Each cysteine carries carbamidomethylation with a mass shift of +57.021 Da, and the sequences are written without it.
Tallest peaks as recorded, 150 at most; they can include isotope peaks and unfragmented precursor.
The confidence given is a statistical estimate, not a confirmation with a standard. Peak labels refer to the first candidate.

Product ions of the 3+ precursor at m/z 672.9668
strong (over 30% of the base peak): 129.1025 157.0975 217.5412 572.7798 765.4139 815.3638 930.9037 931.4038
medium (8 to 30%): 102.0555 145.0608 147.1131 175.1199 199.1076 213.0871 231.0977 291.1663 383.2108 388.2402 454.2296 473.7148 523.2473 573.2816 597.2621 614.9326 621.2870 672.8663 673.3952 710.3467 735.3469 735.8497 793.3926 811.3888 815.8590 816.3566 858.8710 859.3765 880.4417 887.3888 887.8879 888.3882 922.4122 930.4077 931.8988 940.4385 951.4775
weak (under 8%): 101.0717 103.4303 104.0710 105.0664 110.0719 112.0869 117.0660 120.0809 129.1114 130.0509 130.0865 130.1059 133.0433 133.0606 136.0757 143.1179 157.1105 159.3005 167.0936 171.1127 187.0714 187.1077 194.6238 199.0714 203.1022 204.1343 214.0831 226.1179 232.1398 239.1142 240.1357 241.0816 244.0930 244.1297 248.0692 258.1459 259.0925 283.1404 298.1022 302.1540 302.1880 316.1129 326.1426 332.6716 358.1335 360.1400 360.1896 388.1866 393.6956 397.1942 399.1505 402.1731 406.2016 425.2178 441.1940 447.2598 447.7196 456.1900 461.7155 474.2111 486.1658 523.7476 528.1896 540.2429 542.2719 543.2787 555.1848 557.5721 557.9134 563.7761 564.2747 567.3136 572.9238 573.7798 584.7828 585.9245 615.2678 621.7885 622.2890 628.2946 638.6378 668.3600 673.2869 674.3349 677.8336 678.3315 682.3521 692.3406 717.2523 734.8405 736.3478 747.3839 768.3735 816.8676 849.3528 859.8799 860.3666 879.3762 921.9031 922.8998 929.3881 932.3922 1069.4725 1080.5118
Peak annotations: y1 +R 175.1199; y3 +GR 388.2402; y3++ 194.6238; y7++ 393.6956; y8++ +C 473.7148; y9++ +V 523.2473; y10++ +V 572.7798; y13++ +N(-17.03)ID 735.3469; y14++ +C 815.3638; y15++ +S 858.8710; y16++ +G 887.3888; y17++ +S 930.9037; b2 +GV 157.0975; b3 +S 244.1297; b5 +GS 388.1866; b18++ 921.9031; y1-H2O 157.1105; y5-H2O 542.2719; y7-H2O 768.3735; y8-NH3 929.3881; y10-H2O++ 563.7761; y10-NH3++ 564.2747; y11-H2O++ 621.2870; y12-H2O++ 677.8336; b3-H2O 226.1179; b4-H2O 283.1404; a2 129.1025; a5 360.1896; int SG-CO 117.0660; int SG 145.0608; int EG 187.0714; int VS 187.1077; int SC 248.0692; int PEGD 399.1505; int CN(-17.03)ID 486.1658; immonium E 102.0555; immonium R-NH3 112.0869; immonium C(cam) 133.0433; y9++ isotope 523.7476; y10++ isotope 573.2816; y10++ 2nd isotope 573.7798; y11-H2O++ isotope 621.7885; y11-H2O++ 2nd isotope 622.2890; y12-H2O++ isotope 678.3315; y13++ isotope 735.8497; y13++ 2nd isotope 736.3478; y14++ isotope 815.8590; y14++ 2nd isotope 816.3566; y15++ isotope 859.3765; y15++ 2nd isotope 859.8799; y16++ isotope 887.8879; y16++ 2nd isotope 888.3882; b18++ isotope 922.4122; y17++ isotope 931.4038; y17++ 2nd isotope 931.8988; y17++ 3rd isotope 932.3922
Candidate: GVSGSCN(-17.03)IDVVCPEGDGRR (70%)
Measured neutral mass: 2015.879 Da

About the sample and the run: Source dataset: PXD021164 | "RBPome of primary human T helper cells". Sample species: Homo sapiens. Recorded for this sample: material: CD4+ T helper cells (TH0 culture); treatment: UV crosslinking; extract: oligo-dT RNA interactome capture eluate, RNase treated. Digestion protease: trypsin. The fragmentation method was HCD, and the measurements were made on Q Exactive HF.